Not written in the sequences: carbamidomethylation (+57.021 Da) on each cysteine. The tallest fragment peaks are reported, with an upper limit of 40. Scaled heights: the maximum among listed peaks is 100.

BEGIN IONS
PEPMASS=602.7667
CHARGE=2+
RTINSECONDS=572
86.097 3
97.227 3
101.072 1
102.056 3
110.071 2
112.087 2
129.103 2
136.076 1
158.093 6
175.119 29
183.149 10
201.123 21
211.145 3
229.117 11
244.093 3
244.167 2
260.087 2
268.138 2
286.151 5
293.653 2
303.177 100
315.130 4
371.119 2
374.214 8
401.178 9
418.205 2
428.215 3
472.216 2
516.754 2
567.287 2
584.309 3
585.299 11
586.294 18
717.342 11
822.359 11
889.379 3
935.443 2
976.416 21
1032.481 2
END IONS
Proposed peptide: VESGDMPDAQR
Probability correct: 99%
Next best: none
Mods: none
Elemental formula: C47H77N15O20S
Calculated mass: 1203.5190 Da
Mass error: -0.1 ppm
Cleavages seen: 7 of 10
Taxon: Myxococcus xanthus
Observed mass: 1203.519 Da
Stretches of unproven order: V1-E2, G4-D5, P7-D8
Ion assignments: y_2 303.18, y_1 175.12, a_2 201.12, y_9 976.42, y_5 586.29, b_2 229.12, y_6 717.34, y_3 374.21, y_1-NH3 158.09, y_2-NH3 286.15, internal DAQ 315.13, y_8 889.38, Imm-E 102.06, internal SGD 260.09, y_4-NH3 472.22, y_5(2+) 293.65, Imm-R-NH3 112.09, Imm-Q 101.07

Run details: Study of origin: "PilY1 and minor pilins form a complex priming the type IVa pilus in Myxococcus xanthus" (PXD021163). Sample organism: Myxococcus xanthus DK 1622. Conditions of this sample: strain: DK1622 derivative. The protease here was trypsin. What were the spectra measured on? Q Exactive.